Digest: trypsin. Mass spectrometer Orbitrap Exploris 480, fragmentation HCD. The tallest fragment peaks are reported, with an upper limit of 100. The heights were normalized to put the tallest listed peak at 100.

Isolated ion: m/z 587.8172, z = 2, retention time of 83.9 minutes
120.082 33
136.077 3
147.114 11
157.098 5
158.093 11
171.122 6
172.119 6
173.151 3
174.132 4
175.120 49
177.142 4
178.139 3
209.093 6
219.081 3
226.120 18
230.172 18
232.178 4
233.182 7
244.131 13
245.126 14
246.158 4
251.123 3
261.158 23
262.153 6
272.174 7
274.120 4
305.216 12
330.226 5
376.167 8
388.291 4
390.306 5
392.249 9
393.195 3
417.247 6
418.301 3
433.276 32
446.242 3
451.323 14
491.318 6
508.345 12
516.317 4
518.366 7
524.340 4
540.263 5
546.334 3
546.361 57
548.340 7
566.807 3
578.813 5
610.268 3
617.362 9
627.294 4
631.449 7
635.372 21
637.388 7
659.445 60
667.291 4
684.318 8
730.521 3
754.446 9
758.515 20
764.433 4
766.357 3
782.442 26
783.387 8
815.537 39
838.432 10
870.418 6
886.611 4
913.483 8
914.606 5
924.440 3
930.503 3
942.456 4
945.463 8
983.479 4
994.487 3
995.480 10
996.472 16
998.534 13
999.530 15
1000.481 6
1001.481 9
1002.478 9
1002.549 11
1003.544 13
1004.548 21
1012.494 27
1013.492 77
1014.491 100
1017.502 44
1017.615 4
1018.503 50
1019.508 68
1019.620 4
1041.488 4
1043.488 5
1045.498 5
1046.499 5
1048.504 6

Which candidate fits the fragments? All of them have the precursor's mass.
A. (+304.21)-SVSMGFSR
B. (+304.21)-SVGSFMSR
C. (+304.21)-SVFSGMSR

Answer: B
b and y ions matched: 7 for A, 13 for B and 9 for C.

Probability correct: 0.99
Peak identities:
imm. F 120.082
y1-NH3 158.093
y1 175.120
y2-NH3 245.126
y2 262.153
intact tag 305.216
y3-NH3 376.167
b1 392.249
y3 393.195
b2 491.318
y4 540.263
b3 548.340
prec-H2O++ 578.813
y5-NH3 610.268
b4-H2O 617.362
y5 627.294
b4 635.372
y6-NH3 667.291
y6 684.318
a5 754.446
b5-H2O 764.433
y7-NH3 766.357
b5 782.442
y7 783.387
b6 913.483